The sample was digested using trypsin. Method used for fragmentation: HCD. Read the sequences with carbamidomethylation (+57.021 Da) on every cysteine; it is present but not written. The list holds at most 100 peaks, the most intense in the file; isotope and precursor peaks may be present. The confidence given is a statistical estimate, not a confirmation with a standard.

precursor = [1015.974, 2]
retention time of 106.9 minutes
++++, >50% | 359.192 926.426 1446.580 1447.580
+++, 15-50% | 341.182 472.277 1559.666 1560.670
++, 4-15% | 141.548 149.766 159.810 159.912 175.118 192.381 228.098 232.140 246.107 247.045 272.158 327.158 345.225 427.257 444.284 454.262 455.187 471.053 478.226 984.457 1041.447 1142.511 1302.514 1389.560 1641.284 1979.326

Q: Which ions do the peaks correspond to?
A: 175.118 -> y1 | 232.140 -> y2 | 345.225 -> y3 | 926.426 -> y8 | 1041.447 -> y9 | 1142.511 -> y10 | 1302.514 -> y11 | 1389.560 -> y12 | 1446.580 -> y13 | 1559.666 -> y14 | 359.192 -> b4 | 472.277 -> b5 | 341.182 -> b4-H2O | 454.262 -> b5-H2O | 444.284 -> a5 | 228.098 -> int. SSA-H2O | 246.107 -> int. SSA | 272.158 -> int. SAL | 1447.580 -> y13+i | 1560.670 -> y14+i

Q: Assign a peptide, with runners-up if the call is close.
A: ISSALIGSCTN(+0.98)SSYEDIGR (0.99)